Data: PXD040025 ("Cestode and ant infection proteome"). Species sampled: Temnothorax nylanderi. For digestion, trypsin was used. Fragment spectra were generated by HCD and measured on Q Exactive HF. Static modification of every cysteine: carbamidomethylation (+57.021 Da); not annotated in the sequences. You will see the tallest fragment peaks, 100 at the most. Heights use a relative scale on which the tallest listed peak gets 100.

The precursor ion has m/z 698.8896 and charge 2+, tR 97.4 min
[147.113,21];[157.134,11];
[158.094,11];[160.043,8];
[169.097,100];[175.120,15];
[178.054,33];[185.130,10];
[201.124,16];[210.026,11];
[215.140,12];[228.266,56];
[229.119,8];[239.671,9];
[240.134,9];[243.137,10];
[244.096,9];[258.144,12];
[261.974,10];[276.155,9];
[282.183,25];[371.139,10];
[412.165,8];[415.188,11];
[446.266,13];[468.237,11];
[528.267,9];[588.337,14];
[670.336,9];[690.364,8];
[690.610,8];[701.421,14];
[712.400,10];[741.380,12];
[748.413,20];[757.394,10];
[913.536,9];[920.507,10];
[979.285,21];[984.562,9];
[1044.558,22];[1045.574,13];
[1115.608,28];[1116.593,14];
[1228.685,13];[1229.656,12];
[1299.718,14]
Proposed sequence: PAIADDILAAAVEK
Probability: 99%
Next best: none in contention
PTMs: none; Molecular formula: C62H105N15O21; Matched intensity: 45%; Backbone bonds with an ion: 9 of 13
Explained peaks:
| m/z | ion |
|---|---|
| 169.097 | b2 |
| 1115.608 | y11 |
| 282.183 | b3 |
| 1044.558 | y10 |
| 147.113 | y1 |
| 201.124 | int(DI-CO) |
| 701.421 | y7 |
| 588.337 | y6 |
| 1299.718 | y13 |
| 1228.685 | y12 |
| 446.266 | y4 |
| 258.144 | y2-H2O |
| 157.134 | int(AI-CO) |
| 185.130 | int(AI) |
| 276.155 | y2 |
| 229.119 | int(DI) |